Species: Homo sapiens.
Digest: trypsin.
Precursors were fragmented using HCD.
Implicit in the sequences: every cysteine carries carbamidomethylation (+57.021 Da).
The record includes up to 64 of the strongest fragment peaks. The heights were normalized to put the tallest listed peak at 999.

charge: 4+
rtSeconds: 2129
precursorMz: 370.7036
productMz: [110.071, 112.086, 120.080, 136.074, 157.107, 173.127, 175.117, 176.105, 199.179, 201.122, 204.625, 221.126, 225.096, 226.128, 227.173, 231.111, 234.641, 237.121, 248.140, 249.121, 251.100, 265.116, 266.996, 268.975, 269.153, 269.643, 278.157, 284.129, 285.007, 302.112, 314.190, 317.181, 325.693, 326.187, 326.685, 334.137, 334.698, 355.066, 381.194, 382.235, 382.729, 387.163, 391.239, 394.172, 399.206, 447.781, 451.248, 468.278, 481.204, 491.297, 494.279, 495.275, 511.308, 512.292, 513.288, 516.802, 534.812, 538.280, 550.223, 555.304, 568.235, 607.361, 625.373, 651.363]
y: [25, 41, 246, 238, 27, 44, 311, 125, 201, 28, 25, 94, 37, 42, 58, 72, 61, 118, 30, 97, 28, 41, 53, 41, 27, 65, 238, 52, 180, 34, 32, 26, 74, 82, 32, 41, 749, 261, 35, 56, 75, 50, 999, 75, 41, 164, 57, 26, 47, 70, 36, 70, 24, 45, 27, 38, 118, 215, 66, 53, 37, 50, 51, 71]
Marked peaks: 175.117 y1 +R; 468.278 y3 +HR; 234.641 y3^2; 555.304 y4 +S; 278.157 y4^2; 334.698 y5^2 +L; 391.239 y6^2 +L; 447.781 y7^2 +L; 491.297 y8^2 +S; 534.812 y9^2 +S; 249.121 b2 +FT; 157.107 y1-H2O; 314.190 y2-NH3; 451.248 y3-NH3; 226.128 y3-NH3^2; 538.280 y4-NH3; 269.153 y4-H2O^2; 269.643 y4-NH3^2; 651.363 y5-NH3; 325.693 y5-H2O^2; 326.187 y5-NH3^2; 382.235 y6-H2O^2; 382.729 y6-NH3^2; 231.111 b2-H2O; 394.172 b3-H2O; 481.204 b4-H2O; 568.235 b5-H2O; 221.126 a2; 173.127 internal-SL-CO; 199.179 internal-LL-CO; 201.122 internal-SL; 225.096 internal-SH; 227.173 internal-LL; 237.121 internal-TY-CO; 251.100 internal-YS; 265.116 internal-TY; 381.194 internal-SHR; 494.279 internal-LSHR; 110.071 H immonium; 112.086 R-NH3 immonium; 120.080 F immonium; 136.074 Y immonium
Best hit: FTYSSLLLSHRR
Est. probability: 0.99
Elemental formula: C67H106N20O18 | Theoretical neutral mass: 1478.7994 Da | Precursor mass error: -9.5 ppm | Share of listed intensity explained: 79% | Protein's organism: Homo sapiens | Observed mass: 1478.785 Da | Order taken from the database: F1-T2, H10-R11